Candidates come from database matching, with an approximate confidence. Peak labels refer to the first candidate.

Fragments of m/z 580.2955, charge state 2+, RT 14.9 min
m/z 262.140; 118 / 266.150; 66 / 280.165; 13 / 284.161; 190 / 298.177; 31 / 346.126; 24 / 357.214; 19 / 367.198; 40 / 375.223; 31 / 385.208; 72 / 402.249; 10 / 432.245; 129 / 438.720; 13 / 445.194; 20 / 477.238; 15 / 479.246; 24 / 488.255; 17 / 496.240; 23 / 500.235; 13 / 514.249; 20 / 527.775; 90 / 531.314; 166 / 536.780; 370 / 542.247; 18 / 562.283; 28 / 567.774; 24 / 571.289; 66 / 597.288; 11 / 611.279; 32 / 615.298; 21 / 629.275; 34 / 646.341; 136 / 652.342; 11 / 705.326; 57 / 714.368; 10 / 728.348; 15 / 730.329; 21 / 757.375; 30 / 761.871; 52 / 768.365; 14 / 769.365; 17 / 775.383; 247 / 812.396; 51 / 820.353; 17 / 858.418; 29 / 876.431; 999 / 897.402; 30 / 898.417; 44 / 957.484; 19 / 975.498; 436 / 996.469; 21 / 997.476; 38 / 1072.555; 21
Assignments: 262.140 [y2 +DK] | 375.223 [y3 +L] | 432.245 [y4 +G] | 531.314 [y5 +V] | 646.341 [y6 +D] | 775.383 [y7 +E] | 876.431 [y8 +T] | 438.720 [y8++] | 975.498 [y9 +V] | 488.255 [y9++] | 1072.555 [y10 +P] | 536.780 [y10++] | 284.161 [b3 +SPV] | 385.208 [b4 +T] | 514.249 [b5 +E] | 629.275 [b6 +D] | 728.348 [b7 +V] | 357.214 [y3-H2O] | 757.375 [y7-H2O] | 858.418 [y8-H2O] | 957.484 [y9-H2O] | 479.246 [y9-H2O++] | 527.775 [y10-H2O++] | 266.150 [b3-H2O] | 367.198 [b4-H2O] | 496.240 [b5-H2O] | 571.289 [precursor-H2O++] | 280.165 [int(PVT-H2O)] | 298.177 [int(PVT)] | 346.126 [int(TED)] | 445.194 [int(VTED)] | 542.247 [int(PVTED)]
ID: SPVTEDVGLDK [very strong, 99%]
PTMs: none | Chemical formula: C49H82N12O20 | Mass error: -0.3 ppm | Explained intensity: 87% | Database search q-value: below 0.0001 | Observed mass: 1158.576 Da | Order taken from the database: D10-K11

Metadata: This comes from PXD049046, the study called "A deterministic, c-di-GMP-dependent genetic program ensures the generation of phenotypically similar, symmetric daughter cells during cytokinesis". The analysed material came from Myxococcus xanthus. The study asks how the diguanylate cyclase DmxA is recruited to the cell division site in Myxococcus xanthus and how its cytokinesis-timed c-di-GMP burst yields phenotypically similar daughter cells. Proximity labelling with miniTurbo-tagged baits (DmxA, FtsK) versus an sfGFP-miniTurbo control was used in cephalexin-treated cells to find divisome partners. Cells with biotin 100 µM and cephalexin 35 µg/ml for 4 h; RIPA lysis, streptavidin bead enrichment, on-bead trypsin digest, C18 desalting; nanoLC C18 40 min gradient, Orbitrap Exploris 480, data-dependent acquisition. The sample: material: cells; treatment: biotin 100 µM and cephalexin 35 µg/ml; time: 4 h; medium: 1% CTT liquid medium; extract: streptavidin enrichment of biotinylated proteins, on-bead tryptic digest. Protease for the digest: trypsin. Instrument used: Orbitrap Exploris 480. Fragmentation used: HCD.